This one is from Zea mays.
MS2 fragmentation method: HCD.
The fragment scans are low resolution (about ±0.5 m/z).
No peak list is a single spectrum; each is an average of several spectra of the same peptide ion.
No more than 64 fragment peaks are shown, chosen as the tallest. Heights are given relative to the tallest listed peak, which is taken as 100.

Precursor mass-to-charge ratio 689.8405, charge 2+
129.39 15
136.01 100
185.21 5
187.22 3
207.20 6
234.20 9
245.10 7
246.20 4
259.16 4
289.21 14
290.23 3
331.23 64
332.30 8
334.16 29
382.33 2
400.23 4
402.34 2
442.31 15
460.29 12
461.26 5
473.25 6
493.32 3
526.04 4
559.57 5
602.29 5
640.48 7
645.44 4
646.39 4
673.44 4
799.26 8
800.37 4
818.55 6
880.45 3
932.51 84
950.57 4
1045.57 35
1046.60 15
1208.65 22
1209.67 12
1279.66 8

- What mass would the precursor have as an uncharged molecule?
  The expression (m/z − 1.00728) × 2 evaluates to 1377.666 Da.

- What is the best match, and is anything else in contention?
  - VAYIDEVEEPSK (confidence 0.99)

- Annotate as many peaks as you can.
  - 136.01: immonium Y
- 234.20: y2
- 331.23: y3
- 334.16: b3
- 400.23: y7-18^2+
- 442.31: y4-18
- 460.29: y4
- 461.26: y4 isotope
- 640.48: y11^2+
- 673.44: b6-18
- 932.51: y8
- 1045.57: y9
- 1046.60: y9 isotope
- 1208.65: y10
- 1209.67: y10 isotope
- 1279.66: y11

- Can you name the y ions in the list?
  y2, y3, y4, y8, y9, y10 and y11.

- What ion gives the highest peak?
  The peak at m/z 136.01 is assigned to immonium Y, which represents the immonium ion of tyrosine.

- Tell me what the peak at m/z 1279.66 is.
  That's y11 at m/z 1279.66, in other words the last 11 residues (AYIDEVEEPSK), charge 1+.

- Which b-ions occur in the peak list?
  b3.